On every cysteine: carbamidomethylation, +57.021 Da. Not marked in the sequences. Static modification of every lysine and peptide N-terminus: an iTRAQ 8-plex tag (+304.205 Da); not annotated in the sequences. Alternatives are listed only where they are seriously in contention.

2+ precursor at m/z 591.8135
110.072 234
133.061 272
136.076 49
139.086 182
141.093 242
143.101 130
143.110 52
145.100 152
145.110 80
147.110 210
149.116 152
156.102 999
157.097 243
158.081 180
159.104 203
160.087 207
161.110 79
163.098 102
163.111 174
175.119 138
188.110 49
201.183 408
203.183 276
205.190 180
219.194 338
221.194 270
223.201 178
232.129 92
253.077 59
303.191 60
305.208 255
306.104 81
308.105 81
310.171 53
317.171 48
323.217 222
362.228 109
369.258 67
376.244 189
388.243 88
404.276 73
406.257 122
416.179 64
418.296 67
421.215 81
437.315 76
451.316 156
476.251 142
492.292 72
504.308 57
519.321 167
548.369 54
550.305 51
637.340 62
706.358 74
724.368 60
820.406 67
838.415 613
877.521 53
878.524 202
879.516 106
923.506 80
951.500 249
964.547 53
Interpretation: TGSSSNLVN
Confidence: 0.50
Alternative assignments: TGSSSNIVN, probability 0.50
The sequence fits with Ile and with Leu.
Observed mass: 1181.612 Da
Fragment assignments (first sequence): y1+ = 133.061 | y2+ = 232.129 | b1+ = 406.257 | b3+ = 550.305 | b4+ = 637.340 | b5+ = 724.368 | b6+ = 838.415 | b7+ = 951.500 | b5-H2O+ = 706.358 | b6-H2O+ = 820.406 | a7+ = 923.506 | cleaved tag = 305.208

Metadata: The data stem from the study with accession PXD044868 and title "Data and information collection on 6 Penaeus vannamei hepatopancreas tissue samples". In terms of species, the sample is from Penaeus vannamei. Conditions of this sample: material: hepatopancreas; treatment: white spot syndrome virus infection; time: 12 h post infection. The proteins underwent trypsin digestion. Measured on Q Exactive HF.